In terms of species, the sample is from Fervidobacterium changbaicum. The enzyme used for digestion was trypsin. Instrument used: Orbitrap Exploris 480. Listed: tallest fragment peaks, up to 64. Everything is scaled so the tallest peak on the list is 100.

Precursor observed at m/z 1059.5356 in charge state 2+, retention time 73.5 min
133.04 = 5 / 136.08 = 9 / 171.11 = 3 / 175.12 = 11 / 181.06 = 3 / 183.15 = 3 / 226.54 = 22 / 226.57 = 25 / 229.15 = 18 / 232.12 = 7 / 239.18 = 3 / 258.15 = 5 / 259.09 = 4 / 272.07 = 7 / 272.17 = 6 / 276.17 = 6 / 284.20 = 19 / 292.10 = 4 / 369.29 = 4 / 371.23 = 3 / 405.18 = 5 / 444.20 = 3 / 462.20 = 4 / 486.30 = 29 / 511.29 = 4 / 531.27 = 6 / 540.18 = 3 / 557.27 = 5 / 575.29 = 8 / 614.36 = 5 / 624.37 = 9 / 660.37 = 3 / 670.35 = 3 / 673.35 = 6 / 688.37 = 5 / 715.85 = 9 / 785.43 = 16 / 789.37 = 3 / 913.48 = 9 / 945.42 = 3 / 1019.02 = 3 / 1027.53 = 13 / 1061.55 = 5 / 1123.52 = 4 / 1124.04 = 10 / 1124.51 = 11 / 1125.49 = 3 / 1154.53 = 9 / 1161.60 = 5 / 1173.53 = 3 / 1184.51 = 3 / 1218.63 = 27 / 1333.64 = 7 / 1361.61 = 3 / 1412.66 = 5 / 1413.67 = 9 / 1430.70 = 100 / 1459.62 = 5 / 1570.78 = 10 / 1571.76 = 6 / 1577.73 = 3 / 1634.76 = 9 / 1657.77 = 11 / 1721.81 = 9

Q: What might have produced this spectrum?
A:
* LGILSGM(ox)PDGTFQGNQPLTR: 0.99

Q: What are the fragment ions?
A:
171.11 b(2)
175.12 y(1)
258.15 int LSG
276.17 y(2)
284.20 b(3)
292.10 int SGM(ox)
371.23 int GILS
405.18 int LSGM(ox)
486.30 y(4)
614.36 y(5)
624.37 b(7)-CH4SO
660.37 a(7)
670.35 b(7)-H2O
688.37 b(7)
715.85 y(13) 2+
785.43 b(8)
789.37 y(14) 2+
913.48 y(8)
1027.53 precursor-CH4SO 2+
1161.60 y(10)
1218.63 y(11)
1333.64 b(13)
1413.67 y(13)-NH3
1430.70 y(13)
1577.73 y(14)
1634.76 y(15)
1721.81 y(16)

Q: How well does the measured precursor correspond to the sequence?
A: Computed m/z 1059.5360, giving -0.4 ppm error.

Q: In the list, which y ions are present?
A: y1, y2, y4, y5, y8, y10, y11, y13, y14, y15 and y16.

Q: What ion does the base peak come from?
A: The ion observed at m/z 1430.70 is y(13). It represents the last 13 residues (PDGTFQGNQPLTR), charge 1+.